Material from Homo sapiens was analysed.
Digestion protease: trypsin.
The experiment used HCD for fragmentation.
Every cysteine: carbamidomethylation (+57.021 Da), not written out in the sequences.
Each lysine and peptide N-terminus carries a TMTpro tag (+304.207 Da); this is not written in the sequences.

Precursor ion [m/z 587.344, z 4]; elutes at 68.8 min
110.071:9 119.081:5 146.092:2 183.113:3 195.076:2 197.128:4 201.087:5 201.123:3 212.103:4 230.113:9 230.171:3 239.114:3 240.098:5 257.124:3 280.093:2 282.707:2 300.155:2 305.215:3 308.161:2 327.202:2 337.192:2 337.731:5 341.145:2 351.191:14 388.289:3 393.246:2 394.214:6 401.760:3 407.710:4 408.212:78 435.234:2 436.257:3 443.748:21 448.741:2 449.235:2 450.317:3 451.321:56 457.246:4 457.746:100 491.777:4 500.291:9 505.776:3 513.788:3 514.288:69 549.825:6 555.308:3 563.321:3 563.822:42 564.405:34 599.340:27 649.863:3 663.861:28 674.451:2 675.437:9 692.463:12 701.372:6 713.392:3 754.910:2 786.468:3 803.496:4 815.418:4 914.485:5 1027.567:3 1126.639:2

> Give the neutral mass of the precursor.
2345.347 Da; that is (m/z − 1.00728) times 4.

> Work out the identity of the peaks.
110.071 (imm H); 183.113 (int VT-H2O); 201.087 (int AE); 201.123 (int VT); 212.103 (int TQ-H2O); 230.113 (int TQ); 257.124 (int QQ); 282.707 (y2++); 300.155 (int VAE); 305.215 (intact tag); 327.202 (int NVL); 351.191 (b3++); 408.212 (b4++); 436.257 (b1); 448.741 (b5-H2O++); 449.235 (b5-NH3++); 451.321 (y1); 457.746 (b5++); 505.776 (b6-NH3++); 514.288 (b6++); 555.308 (b7-NH3++); 563.822 (b7++); 564.405 (y2); 599.340 (b8++); 663.861 (b9++); 674.451 (y3-H2O); 675.437 (y3-NH3); 692.463 (y3); 701.372 (b3); 713.392 (b10++); 754.910 (b11-H2O++); 803.496 (y4-NH3); 815.418 (b4); 914.485 (b5); 1027.567 (b6); 1126.639 (b7)

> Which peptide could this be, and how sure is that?
1. MQHNVLVAEVTQQLK (high, 99%)